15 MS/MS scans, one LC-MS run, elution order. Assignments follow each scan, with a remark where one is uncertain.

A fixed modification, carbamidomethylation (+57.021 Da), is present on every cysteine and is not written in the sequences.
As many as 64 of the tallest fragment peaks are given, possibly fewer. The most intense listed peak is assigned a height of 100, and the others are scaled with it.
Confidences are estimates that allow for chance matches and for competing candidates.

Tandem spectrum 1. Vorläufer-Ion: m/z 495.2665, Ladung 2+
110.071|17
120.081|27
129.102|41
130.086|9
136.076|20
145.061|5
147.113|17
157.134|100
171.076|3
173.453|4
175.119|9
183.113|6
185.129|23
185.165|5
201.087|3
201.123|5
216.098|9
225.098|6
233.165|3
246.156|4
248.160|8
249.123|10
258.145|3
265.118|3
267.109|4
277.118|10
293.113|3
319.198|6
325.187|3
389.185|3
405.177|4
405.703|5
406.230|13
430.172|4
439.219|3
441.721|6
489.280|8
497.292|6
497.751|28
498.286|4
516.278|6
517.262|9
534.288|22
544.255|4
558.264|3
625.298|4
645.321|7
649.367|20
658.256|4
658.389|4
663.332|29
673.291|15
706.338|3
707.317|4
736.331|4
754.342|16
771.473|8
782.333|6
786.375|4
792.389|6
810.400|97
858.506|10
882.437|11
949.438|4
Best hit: none found

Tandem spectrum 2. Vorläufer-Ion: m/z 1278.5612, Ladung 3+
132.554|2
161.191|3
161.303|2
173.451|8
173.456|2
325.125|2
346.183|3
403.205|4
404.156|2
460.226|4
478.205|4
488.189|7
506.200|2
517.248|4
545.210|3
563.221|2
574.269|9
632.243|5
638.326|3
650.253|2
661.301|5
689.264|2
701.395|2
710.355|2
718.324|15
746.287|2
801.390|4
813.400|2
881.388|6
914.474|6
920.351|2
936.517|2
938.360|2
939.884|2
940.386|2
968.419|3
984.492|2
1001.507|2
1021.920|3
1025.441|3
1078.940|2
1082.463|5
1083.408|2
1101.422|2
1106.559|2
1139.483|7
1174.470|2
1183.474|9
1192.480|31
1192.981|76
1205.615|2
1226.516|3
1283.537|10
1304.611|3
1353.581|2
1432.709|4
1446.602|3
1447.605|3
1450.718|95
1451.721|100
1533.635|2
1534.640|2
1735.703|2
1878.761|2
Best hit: no confident match

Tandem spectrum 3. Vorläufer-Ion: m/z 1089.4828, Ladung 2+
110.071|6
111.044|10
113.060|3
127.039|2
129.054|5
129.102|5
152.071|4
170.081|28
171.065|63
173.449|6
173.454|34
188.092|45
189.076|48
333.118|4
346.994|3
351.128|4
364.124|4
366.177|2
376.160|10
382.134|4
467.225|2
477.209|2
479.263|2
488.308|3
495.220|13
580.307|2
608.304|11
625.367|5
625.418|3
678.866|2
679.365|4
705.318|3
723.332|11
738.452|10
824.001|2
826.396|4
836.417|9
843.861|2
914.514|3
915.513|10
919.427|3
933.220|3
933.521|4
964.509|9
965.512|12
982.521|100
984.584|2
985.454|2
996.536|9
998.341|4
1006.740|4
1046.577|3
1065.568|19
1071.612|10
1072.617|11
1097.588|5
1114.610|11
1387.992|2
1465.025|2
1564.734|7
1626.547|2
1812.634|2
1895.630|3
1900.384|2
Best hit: no peptide assigned

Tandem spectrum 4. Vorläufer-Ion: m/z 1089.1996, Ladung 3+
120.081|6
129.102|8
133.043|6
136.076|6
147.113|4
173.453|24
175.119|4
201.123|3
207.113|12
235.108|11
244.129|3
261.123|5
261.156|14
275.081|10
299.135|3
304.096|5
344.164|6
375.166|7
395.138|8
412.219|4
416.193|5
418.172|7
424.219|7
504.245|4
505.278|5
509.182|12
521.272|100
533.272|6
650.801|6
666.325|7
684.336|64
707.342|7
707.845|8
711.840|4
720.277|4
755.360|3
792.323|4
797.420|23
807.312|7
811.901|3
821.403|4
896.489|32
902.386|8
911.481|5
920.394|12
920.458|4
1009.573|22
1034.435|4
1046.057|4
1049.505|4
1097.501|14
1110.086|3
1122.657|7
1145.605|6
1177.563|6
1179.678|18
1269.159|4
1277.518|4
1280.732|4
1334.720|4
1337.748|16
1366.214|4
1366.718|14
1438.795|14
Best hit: unassigned

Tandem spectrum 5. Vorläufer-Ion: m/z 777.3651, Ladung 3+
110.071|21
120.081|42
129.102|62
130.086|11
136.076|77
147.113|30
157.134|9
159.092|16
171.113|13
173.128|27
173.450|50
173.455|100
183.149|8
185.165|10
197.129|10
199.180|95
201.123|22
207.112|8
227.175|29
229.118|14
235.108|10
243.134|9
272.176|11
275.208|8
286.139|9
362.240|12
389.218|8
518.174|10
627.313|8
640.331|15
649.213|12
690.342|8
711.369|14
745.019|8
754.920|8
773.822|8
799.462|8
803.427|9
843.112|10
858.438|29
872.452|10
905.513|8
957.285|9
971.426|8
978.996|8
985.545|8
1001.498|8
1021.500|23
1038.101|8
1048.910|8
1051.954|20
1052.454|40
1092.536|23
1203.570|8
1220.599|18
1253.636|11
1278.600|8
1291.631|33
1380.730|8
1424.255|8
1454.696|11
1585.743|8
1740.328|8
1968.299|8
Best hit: no reliable match

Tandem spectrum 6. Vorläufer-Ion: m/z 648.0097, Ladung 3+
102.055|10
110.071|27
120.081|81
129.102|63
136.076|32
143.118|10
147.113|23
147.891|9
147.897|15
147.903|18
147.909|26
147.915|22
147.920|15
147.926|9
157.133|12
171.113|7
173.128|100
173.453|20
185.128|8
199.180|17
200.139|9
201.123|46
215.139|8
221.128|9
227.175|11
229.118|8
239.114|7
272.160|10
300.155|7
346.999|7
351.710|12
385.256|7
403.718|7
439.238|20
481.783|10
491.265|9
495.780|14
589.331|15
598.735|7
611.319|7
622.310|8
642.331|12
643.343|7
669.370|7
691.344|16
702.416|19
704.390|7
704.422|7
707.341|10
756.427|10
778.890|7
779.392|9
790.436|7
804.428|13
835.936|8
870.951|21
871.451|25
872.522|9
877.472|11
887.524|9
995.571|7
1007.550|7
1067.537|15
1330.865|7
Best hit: no confident match

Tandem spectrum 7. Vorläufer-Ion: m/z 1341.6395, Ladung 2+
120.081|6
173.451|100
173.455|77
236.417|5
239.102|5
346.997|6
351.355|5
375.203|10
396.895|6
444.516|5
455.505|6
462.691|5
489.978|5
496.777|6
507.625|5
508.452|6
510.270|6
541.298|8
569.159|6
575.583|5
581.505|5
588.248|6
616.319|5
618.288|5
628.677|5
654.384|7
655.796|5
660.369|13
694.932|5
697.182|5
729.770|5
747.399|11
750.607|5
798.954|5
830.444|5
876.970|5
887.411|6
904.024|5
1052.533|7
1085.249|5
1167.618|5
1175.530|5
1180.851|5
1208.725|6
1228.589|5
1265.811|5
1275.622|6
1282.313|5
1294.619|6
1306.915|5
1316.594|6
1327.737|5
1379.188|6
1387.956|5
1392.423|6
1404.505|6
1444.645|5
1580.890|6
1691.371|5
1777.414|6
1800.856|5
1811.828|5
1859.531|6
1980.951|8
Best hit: unassigned

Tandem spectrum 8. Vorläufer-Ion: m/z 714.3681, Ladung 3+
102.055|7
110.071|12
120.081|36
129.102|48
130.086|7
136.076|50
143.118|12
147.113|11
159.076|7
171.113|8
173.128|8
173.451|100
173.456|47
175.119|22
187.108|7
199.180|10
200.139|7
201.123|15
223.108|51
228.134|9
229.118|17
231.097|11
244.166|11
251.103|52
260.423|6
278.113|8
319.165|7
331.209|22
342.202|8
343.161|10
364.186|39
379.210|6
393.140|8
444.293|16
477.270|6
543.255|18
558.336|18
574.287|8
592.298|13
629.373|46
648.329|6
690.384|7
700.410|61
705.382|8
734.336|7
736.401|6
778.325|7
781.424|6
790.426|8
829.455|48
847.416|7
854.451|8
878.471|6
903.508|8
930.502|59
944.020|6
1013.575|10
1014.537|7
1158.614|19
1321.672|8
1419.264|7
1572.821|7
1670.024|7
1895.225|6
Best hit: none found
Some peaks fit a peptide that may have been co-isolated: SYLIDLNYDITEAANIGVR (3+), giving y1 175.119, b2 251.103, y3 331.209, b3 364.186, y4 444.293, b4 477.270, y5 558.336, b5 592.298, y6 629.373, y7 700.410, b6 705.382, y8 829.455, y9 930.502, y11 1158.614, y12 1321.672

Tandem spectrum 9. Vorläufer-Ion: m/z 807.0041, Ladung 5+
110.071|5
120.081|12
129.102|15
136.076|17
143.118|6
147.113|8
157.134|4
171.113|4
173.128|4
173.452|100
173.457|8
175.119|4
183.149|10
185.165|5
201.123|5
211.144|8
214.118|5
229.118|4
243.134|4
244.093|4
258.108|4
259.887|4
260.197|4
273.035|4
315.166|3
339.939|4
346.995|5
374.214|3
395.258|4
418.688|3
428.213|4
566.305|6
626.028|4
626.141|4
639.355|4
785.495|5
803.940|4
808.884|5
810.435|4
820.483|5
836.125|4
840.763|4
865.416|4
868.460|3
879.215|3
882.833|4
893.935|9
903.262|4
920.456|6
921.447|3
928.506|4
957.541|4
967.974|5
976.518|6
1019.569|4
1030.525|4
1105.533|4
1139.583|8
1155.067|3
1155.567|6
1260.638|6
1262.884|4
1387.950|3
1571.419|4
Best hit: SSGVPHILANYVNCPIVNGGDGSHAHPTQALLDLFTMK
Probability: 0.60
Matched peaks:
147.113: y1 +K
639.355: y5
1105.533: y21 2+
428.213: b5
976.518: b10
1139.583: b11 +Y
129.102: y1-H2O
110.071: imm(H)
120.081: imm(F)
136.076: imm(Y)

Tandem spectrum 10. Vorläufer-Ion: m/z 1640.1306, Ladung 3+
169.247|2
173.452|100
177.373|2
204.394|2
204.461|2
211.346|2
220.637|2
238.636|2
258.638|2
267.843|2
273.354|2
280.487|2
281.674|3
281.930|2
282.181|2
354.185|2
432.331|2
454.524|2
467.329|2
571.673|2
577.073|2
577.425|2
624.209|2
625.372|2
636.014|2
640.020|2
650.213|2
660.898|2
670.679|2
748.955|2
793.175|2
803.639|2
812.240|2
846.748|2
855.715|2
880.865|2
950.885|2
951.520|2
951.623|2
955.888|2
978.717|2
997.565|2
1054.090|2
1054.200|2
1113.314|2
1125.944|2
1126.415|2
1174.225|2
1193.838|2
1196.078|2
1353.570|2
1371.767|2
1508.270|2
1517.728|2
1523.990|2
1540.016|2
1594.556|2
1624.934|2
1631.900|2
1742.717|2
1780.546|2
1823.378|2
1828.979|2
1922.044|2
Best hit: no reliable match

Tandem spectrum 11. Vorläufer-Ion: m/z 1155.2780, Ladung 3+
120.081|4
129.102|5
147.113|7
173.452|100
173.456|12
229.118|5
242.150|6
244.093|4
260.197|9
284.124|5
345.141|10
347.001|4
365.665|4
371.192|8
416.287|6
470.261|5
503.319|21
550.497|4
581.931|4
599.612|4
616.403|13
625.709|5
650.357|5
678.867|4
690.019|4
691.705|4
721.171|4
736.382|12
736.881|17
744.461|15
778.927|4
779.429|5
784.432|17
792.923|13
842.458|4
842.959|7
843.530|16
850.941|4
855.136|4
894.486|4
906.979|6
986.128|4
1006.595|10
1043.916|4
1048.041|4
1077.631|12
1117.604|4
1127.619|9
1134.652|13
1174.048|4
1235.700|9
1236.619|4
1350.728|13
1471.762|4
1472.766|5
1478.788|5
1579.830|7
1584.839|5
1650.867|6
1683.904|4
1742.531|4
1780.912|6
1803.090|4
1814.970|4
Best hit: no confident match
Some peaks fit a peptide that may have been co-isolated: LQEVTGRPFVTAGDLVEATQDTGAYVQISGVLK (3+), giving y1 147.113, b2 242.150, y2 260.197, b3 371.192, y4 416.287, b4 470.261, y5 503.319, y6 616.403, y7 744.461, b7 784.432, y8 843.530, y9 1006.595, y10 1077.631, b10 1127.619, y11 1134.652, y12 1235.700, y13 1350.728, b14 1471.762, y14 1478.788, y15 1579.830, b15 1584.839, y16 1650.867, b16 1683.904

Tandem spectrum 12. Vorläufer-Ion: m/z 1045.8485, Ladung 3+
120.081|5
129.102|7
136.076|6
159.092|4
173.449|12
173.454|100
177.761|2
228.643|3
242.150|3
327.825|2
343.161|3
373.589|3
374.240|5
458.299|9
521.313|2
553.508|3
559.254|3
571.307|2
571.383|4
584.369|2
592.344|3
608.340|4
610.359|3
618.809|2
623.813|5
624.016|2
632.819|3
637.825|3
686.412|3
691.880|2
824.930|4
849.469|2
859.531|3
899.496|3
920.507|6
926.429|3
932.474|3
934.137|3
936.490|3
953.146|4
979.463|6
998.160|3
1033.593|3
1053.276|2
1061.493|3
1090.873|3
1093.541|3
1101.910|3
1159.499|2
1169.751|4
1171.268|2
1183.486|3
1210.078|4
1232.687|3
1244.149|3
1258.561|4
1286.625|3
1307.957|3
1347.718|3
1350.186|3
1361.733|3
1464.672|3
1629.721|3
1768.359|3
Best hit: none found

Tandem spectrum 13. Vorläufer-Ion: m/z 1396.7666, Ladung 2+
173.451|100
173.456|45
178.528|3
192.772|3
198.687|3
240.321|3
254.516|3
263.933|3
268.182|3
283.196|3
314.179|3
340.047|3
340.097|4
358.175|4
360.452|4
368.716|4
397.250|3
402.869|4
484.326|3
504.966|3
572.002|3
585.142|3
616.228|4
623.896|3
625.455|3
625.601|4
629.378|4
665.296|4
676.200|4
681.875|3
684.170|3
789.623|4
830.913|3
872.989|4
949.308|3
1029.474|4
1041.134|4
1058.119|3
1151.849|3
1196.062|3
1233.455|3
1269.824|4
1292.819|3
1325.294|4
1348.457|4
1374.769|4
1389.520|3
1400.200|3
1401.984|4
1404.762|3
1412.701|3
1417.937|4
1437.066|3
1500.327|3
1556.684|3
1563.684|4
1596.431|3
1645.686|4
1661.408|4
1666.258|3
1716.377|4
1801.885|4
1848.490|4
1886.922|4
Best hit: unidentified

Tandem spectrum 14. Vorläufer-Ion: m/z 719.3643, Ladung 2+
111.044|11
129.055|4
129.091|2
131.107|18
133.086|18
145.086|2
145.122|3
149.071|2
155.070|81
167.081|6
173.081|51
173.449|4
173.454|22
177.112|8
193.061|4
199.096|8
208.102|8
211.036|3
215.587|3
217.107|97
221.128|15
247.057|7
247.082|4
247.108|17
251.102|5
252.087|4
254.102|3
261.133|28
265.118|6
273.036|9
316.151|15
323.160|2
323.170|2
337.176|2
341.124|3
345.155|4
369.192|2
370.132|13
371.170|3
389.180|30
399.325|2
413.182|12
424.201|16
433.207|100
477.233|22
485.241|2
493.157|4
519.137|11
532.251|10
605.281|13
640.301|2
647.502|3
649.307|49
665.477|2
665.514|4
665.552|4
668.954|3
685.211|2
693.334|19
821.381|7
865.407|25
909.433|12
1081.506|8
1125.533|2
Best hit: not identified

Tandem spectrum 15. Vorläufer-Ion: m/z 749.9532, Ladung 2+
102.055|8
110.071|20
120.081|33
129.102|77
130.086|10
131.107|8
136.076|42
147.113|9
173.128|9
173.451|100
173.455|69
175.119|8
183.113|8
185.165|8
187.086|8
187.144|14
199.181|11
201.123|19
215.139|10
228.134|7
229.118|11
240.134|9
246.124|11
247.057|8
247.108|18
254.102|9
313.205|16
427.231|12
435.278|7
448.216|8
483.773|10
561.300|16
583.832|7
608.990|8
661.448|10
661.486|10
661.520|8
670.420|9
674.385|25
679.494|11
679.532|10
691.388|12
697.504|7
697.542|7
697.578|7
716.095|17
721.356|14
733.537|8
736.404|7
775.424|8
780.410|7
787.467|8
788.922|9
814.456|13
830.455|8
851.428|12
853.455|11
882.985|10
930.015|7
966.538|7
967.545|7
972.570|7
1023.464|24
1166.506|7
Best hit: not identified

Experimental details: Organisms in this study: Sulfurospirillum multivorans and Sulfurospirillum cavolei NBRC 109482. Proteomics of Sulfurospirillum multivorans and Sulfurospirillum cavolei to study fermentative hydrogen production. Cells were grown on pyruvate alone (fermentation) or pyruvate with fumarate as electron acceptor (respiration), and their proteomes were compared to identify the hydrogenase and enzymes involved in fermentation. Cells lysed by bead mill; crude extract run briefly into SDS gel, band excised, reduced, alkylated, trypsin digested, ZipTip desalted; nano-LC C18 90 min gradient, Orbitrap Fusion DDA with HCD. Recorded for this sample: material: cells; extract: crude extract, short SDS gel cleanup. Protein cleavage by trypsin. Tandem mass spectra were obtained on Orbitrap Fusion by means of HCD fragmentation.